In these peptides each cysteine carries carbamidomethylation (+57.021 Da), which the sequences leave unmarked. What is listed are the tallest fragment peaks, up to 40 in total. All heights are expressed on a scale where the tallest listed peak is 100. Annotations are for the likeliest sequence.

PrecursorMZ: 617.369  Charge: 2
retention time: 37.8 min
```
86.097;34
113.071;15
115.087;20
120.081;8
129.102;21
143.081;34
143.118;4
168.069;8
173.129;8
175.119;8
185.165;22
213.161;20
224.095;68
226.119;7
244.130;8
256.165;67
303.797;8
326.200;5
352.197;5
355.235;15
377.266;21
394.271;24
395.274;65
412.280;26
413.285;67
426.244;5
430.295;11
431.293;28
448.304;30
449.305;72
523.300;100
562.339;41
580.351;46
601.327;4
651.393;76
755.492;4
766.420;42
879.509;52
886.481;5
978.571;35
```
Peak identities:
175.119	y1+
426.244	y4+
523.300	y5+
651.393	y6+
326.200	y6++
766.420	y7+
879.509	y8+
978.571	y9+
143.081	b1+
256.165	b2+
355.235	b3+
352.197	y3-NH3+
115.087	a1+
185.165	int LV-CO
213.161	int LV
244.130	int DK
86.097	immonium L/I
Shortlist:
* (carb)-VLVLDKPGPPR (prob. 85%)
* other (prob. 15%)
Modified residues: carbamylation on the N-terminus | Theoretical neutral mass: 1232.7241 Da | Intensity explained: 48% | Bonds covered: 8 of 10 | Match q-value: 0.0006 | Organism: Mus musculus | Precursor neutral mass: 1232.723 Da | Order taken from the database: G8-P10

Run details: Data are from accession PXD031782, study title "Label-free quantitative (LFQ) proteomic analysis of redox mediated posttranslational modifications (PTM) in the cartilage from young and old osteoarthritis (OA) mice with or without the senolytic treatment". Source species: Mus musculus. The sample: strain: C57BL/6; material: knee joint cartilage; health: osteoarthritis (anterior cruciate ligament transection). enzyme=trypsin. The data come from Q Exactive HF.